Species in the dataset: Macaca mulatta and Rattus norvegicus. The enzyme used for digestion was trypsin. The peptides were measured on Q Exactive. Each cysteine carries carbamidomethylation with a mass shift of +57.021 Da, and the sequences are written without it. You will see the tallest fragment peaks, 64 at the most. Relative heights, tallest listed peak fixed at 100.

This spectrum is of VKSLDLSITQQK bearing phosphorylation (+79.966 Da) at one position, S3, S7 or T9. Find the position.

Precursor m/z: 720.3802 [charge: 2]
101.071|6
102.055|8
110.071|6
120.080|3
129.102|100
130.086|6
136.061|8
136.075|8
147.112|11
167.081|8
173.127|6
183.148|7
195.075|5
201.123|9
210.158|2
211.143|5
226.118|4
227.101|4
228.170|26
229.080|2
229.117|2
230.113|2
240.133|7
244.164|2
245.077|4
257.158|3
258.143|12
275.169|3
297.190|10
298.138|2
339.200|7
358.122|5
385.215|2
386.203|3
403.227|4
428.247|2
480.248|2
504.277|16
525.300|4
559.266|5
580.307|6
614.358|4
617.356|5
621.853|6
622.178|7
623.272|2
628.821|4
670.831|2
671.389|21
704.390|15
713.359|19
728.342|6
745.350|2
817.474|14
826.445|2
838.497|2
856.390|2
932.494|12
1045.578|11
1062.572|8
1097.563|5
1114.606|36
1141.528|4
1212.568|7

The residue carrying it is S3: VKS(ph)LDLSITQQK. It is S3, and not S7, that fits y6 at 704.390, y7 at 817.474 and y8 at 932.494. The assignment to S3 agrees with y4 at 504.277, y6 at 704.390 and y7 at 817.474, while the assignment to T9 does not.

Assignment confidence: 0.99
Matched peaks: 147.112 -> y1, 275.169 -> y2, 403.227 -> y3, 504.277 -> y4, 617.356 -> y5, 704.390 -> y6, 817.474 -> y7, 932.494 -> y8, 1045.578 -> y9, 1212.568 -> y10, 670.831 -> y11(2+), 228.170 -> b2, 623.272 -> b5, 129.102 -> y1-H2O, 130.086 -> y1-NH3, 257.158 -> y2-H2O, 258.143 -> y2-NH3, 385.215 -> y3-H2O, 386.203 -> y3-NH3, 1114.606 -> y10-H3PO4, 621.853 -> y11-H3PO4(2+), 210.158 -> b2-H2O, 211.143 -> b2-NH3, 297.190 -> b3-H3PO4, 525.300 -> b5-H3PO4, 838.497 -> b8-H3PO4, 671.389 -> prec-H3PO4(2+), 173.127 -> int(LS-CO), 201.123 -> int(LS), 229.117 -> int(LD), 230.113 -> int(TQ), 101.071 -> Imm-Q